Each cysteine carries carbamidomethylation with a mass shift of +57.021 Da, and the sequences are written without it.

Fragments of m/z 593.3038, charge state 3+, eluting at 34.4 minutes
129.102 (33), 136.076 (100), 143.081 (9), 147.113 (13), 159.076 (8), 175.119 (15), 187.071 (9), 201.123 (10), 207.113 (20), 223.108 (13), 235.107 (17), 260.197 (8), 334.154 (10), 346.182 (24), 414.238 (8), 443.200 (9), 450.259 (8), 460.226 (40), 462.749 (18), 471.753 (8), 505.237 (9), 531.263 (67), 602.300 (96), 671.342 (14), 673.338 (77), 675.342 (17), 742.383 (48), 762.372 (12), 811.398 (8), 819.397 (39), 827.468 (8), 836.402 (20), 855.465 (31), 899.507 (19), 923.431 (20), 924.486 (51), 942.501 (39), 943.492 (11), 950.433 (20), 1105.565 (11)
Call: SGAARDIALSYAAANGGGR
Confidence in the match: very strong, 99%
Chemical formula: C73H120N26O26
Calculated monoisotopic mass: 1776.8867 Da
Error: +1.6 ppm
Intensity explained: 75%
Backbone bonds with an ion: 10 of 18
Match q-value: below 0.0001
Observed mass: 1776.890 Da
Identified fragments: 136.076 immonium Y | 143.081 internal AA | 175.119 y1 | 201.123 internal LS | 207.113 internal YA-CO | 235.107 internal YA | 346.182 y4 | 443.200 y5-NH3 | 460.226 y5 | 462.749 b10-H2O++ | 471.753 b10++ | 531.263 y6 | 602.300 y7 | 671.342 b7 | 673.338 y8 | 742.383 b8 | 827.468 a9 | 836.402 y9 | 855.465 b9 | 923.431 y10 | 924.486 b10-H2O | 942.501 b10 | 1105.565 b11

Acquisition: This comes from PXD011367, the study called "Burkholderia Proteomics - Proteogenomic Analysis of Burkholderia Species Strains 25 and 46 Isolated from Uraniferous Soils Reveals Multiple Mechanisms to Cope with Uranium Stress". Organism: Burkholderia sp. H5.7(2011). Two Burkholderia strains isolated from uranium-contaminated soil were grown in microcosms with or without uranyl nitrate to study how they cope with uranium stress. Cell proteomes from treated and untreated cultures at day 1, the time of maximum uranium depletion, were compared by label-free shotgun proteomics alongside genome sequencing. Experimental condition: strain: SRS-46; genome: SAMN08567954; material: cells; treatment: uranyl nitrate; dose: 1000 µM uranium; time: 1 day; medium: 4 M medium with 0.04% yeast extract. Proteins were digested with trypsin. Spectrometer: Q Exactive.